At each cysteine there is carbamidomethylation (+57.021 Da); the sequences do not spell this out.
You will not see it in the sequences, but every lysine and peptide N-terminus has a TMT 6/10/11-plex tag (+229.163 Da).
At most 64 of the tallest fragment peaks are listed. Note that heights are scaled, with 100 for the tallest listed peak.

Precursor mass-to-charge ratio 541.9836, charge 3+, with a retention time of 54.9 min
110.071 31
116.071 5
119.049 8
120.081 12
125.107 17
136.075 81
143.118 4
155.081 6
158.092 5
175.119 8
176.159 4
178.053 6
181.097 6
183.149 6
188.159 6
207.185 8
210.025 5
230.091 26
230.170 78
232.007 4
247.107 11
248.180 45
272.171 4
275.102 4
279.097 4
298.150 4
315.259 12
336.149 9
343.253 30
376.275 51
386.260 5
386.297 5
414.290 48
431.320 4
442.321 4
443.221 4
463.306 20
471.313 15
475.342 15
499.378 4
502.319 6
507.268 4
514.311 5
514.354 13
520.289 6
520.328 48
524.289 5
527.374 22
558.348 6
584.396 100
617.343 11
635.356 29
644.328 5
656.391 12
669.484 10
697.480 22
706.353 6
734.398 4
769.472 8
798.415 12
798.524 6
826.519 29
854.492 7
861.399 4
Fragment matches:
376.275	y(1) +K
463.306	y(2) +S
520.328	y(3) +G
635.356	y(4) +D
798.415	y(5) +Y
343.253	b(1) +I
414.290	b(2) +A
527.374	b(3) +L
584.396	b(4) +G
697.480	b(5) +I
826.519	b(6) +E
502.319	y(3)-H2O
617.343	y(4)-H2O
315.259	a(1)
386.297	a(2)
499.378	a(3)
669.484	a(5)
798.524	a(6)
279.097	int(YD)
136.075	Y immonium
230.170	whole tag
Leading candidate: IALGIEYDGSK
How sure: 99%
Modified residues: only the fixed ones
Molecular formula: C68[13C]8H124N14[15N]2O22
Precursor mass error: +0.3 ppm
Share of listed intensity explained: 63%
Observed mass: 1622.929 Da
Residues the ladder does not order: none

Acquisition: Digest: trypsin.